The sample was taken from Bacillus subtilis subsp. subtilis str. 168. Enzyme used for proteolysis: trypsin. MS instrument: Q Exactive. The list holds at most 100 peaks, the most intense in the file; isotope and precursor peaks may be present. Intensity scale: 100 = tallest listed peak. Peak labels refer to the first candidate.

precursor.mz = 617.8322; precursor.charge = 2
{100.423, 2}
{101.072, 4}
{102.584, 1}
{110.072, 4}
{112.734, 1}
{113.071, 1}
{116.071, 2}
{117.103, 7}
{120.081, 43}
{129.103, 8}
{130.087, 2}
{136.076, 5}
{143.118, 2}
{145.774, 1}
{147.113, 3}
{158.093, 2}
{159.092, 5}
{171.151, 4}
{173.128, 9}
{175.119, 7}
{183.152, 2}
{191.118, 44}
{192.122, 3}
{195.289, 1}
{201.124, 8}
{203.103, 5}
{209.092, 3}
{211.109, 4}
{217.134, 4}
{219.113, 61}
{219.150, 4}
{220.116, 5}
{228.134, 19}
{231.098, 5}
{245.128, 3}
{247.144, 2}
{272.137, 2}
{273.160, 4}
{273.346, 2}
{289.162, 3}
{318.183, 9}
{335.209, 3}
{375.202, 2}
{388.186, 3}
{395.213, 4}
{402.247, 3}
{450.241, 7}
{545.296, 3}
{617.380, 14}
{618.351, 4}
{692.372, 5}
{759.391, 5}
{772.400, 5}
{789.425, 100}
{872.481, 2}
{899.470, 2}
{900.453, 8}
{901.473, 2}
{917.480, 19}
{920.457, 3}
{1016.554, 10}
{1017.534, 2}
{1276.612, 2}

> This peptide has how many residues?
10 residues long.

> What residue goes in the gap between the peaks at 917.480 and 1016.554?
The two peaks differ by 99.074; this matches valine (V), residue mass 99.068.

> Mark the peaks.
175.119 = y1 +R, 289.162 = y2 +N, 402.247 = y3 +L, 545.296 = y4 +E(+14.02), 692.372 = y5 +F, 789.425 = y6 +P, 395.213 = y6^2, 917.480 = y7 +Q, 1016.554 = y8 +V, 219.113 = b2 +AF, 318.183 = b3 +V, 158.093 = y1-NH3, 272.137 = y2-NH3, 772.400 = y6-NH3, 899.470 = y7-H2O, 900.453 = y7-NH3, 450.241 = y7-H2O^2, 191.118 = a2, 217.134 = internal PF-CO, 219.150 = internal FV-CO, 228.134 = internal VQ, 245.128 = internal PF, 247.144 = internal FV, 375.202 = internal FVQ, 388.186 = internal PFE(+14.02), 101.072 = immonium Q, 120.081 = immonium F, 192.122 = a2 isotope, 220.116 = b2 isotope

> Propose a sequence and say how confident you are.
AFVQPFE(+14.02)LNR [90%]

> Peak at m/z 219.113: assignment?
m/z 219.113 is assigned as b2, that is, the first 2 residues (AF), charge 1+.